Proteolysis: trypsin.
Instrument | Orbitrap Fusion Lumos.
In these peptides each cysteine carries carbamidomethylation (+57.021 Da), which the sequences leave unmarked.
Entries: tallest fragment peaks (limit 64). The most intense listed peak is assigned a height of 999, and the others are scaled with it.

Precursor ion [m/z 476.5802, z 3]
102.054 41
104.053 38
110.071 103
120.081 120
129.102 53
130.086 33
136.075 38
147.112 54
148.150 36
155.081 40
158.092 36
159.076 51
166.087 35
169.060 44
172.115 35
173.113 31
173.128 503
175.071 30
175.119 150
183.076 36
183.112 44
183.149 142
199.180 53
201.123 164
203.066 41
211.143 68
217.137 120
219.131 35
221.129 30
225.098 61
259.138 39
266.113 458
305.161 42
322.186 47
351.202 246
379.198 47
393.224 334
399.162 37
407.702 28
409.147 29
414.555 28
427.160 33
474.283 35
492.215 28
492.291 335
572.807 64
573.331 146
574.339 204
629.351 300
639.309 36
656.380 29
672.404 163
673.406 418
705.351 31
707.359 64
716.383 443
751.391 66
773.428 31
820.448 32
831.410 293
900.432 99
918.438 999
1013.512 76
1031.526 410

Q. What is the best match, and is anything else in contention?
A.
1) EGPLLSDSHVAFR (99%)

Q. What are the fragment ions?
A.
m/z 102.054: a1
m/z 110.071: Imm-H
m/z 120.081: Imm-F
m/z 155.081: int(GP)
m/z 158.092: y1-17
m/z 159.076: a2
m/z 169.060: b2-18
m/z 173.128: int(LS-28)
m/z 175.071: int(SD-28)
m/z 175.119: y1
m/z 183.112: int(LS-18)
m/z 183.149: int(PL-28)
m/z 201.123: int(LS)
m/z 203.066: int(SD)
m/z 211.143: int(PL)
m/z 225.098: int(SH)
m/z 266.113: b3-18
m/z 305.161: y2-17
m/z 322.186: y2
m/z 379.198: b4-18
m/z 393.224: y3
m/z 427.160: int(SDSH)
m/z 474.283: y4-18
m/z 492.291: y4
m/z 572.807: y10^2
m/z 629.351: y5
m/z 716.383: y6
m/z 831.410: y7
m/z 900.432: y8-18
m/z 918.438: y8
m/z 1013.512: y9-18
m/z 1031.526: y9

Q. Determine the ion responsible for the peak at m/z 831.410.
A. The signal at m/z 831.410 is annotated y7: the last 7 residues (DSHVAFR), charge 1+.

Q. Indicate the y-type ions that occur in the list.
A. y1, y2, y3, y4, y5, y6, y7, y8, y9 and y10.

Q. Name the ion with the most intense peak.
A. You are looking at y8 at m/z 918.438, which corresponds to the last 8 residues (SDSHVAFR), charge 1+.